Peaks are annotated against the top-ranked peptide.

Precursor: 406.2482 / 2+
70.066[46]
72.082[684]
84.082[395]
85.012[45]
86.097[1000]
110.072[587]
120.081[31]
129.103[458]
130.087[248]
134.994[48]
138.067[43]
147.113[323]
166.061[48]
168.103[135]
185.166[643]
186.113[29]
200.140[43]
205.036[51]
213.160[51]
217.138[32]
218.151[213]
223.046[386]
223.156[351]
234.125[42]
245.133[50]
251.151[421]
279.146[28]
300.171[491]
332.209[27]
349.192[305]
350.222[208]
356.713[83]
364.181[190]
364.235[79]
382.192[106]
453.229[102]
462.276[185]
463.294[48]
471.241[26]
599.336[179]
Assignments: y1 +K at 147.113; y2 +A at 218.151; y3 +M at 349.192; y4 +I at 462.276; y5 +H at 599.336; y5^2 at 300.171; y6^2 +I at 356.713; b2 +VI at 213.160; b3 +H at 350.222; y1-H2O at 129.103; y1-NH3 at 130.087; y2-H2O at 200.140; b3-H2O at 332.209; a2 at 185.166; internal IM-CO at 217.138; internal IH-CO at 223.156; internal IM at 245.133; internal IH at 251.151; internal IHI at 364.235; internal HIM at 382.192; internal HIMA at 453.229; Imm-V at 72.082; Imm-K-NH3 at 84.082; Imm-L/I at 86.097; Imm-H at 110.072
Peptide call: VIHIMAK, confident, 99%
Mods: none | Formula: C37H66N10O8S | Mass error: +4.0 ppm | Share of listed intensity explained: 86% | Backbone bonds with an ion: 6 of 6 | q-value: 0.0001 | Taxon: Kuenenia stuttgartiensis | Order taken from the database: none

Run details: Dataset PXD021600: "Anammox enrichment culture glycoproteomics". Species listed for the study: Candidatus Kuenenia stuttgartensis and Candidatus Brocadia sapporoensis. Recorded for this sample: material: enrichment culture biomass. Digestion protease: trypsin. The peptide ions were fragmented by HCD; the mass spectrometer was Q Exactive.